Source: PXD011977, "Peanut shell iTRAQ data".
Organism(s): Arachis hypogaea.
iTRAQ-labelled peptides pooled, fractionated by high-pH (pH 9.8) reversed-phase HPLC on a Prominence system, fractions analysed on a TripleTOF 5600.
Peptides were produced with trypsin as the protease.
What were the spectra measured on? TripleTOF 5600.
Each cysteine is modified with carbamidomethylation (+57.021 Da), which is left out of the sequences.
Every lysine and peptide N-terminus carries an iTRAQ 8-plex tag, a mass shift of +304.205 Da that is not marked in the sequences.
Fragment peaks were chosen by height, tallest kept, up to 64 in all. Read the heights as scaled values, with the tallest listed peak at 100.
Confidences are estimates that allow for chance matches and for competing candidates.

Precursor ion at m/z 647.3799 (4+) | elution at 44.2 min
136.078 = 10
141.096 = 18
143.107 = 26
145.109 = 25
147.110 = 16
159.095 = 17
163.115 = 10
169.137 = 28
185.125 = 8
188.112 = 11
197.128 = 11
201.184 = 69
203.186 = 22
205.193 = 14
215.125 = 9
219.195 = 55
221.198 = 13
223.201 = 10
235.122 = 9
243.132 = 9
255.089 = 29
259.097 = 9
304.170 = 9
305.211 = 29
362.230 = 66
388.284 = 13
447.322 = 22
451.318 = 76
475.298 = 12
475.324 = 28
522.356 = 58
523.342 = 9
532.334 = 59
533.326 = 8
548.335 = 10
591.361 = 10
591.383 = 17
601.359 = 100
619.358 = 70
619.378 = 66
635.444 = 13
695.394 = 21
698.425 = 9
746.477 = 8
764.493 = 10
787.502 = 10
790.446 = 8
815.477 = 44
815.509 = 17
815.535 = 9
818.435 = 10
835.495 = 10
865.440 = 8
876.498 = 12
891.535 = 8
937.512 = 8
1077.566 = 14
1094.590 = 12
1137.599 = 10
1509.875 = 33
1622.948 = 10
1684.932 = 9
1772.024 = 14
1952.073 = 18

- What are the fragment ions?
  451.318 -> y1 | 522.356 -> y2 | 635.444 -> y3 | 764.493 -> y4 | 835.495 -> y5 | 1772.024 -> y10 | 591.361 -> y10^3 | 362.230 -> b1 | 475.324 -> b2 | 532.334 -> b3 | 619.378 -> b4 | 815.477 -> b6 | 1077.566 -> b8 | 1509.875 -> b9 | 1622.948 -> b10 | 876.498 -> b11^2 | 1952.073 -> b13 | 746.477 -> y4-H2O | 601.359 -> b4-H2O | 698.425 -> b5-H2O | 447.322 -> a2 | 197.128 -> int(PV) | 243.132 -> int(LE) | 695.394 -> int(FDK) | 305.211 -> intact tag

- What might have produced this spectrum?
  GLGSPVFDKLEAELAK (prob. 0.90); else GIGSPVFDKLEAELAK (prob. 0.10)
I/L variants: identical fragment masses.

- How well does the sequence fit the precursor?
  Theoretical m/z 647.3872; mass error -11.3 ppm.